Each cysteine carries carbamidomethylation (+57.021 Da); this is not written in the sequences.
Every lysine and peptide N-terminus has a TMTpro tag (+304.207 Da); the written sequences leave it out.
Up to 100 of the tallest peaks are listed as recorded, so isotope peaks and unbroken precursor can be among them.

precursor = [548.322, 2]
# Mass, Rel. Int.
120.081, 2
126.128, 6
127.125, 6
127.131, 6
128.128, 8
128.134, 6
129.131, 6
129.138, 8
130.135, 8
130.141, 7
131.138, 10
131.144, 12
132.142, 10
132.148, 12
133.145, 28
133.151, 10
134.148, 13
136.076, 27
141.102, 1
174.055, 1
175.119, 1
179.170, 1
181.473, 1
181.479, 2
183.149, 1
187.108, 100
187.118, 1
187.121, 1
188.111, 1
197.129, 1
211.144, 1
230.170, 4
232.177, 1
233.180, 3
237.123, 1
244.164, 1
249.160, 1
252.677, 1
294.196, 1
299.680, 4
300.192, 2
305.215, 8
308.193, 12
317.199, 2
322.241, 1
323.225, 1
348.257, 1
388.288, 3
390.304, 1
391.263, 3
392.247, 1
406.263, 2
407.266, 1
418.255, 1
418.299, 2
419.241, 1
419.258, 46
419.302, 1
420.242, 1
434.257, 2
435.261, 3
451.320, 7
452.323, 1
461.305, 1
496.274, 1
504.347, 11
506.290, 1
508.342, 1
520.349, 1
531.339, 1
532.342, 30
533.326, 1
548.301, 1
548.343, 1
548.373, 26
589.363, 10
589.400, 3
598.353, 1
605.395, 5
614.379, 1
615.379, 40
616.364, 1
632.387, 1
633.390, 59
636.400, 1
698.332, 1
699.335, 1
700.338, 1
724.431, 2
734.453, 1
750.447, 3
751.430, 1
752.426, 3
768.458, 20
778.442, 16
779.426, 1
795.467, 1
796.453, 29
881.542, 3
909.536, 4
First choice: NITYLPA
Confidence: highly likely, 90%
Mods: only the fixed ones; Molecular formula: C45[13C]7H83N9[15N]2O14; Intensity explained: 81%; Neutral mass: 1094.629 Da; Order not shown by the fragments: P6-A7
Fragment ions: {"187.108": "y2", "300.192": "y3", "419.258": "b1", "532.342": "b2", "633.390": "b3", "796.453": "b4", "909.536": "b5", "615.379": "b3-18", "616.364": "b3-17", "778.442": "b4-18", "779.426": "b4-17", "391.263": "a1", "504.347": "a2", "605.395": "a3", "768.458": "a4", "881.542": "a5", "183.149": "internal LP-28", "211.144": "internal LP", "136.076": "Imm-Y", "305.215": "tag ion", "126.128": "reporter", "127.125": "reporter", "127.131": "reporter", "128.128": "reporter", "128.134": "reporter", "129.131": "reporter", "129.138": "reporter", "130.135": "reporter", "130.141": "reporter", "131.138": "reporter", "131.144": "reporter", "132.142": "reporter", "132.148": "reporter", "133.145": "reporter", "133.151": "reporter", "134.148": "reporter", "188.111": "y2+i"}

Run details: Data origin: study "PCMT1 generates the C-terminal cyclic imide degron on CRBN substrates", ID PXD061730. The study's record names Homo sapiens and Mus musculus. Proteolysis: trypsin. How were the spectra acquired? On Orbitrap Eclipse, using HCD.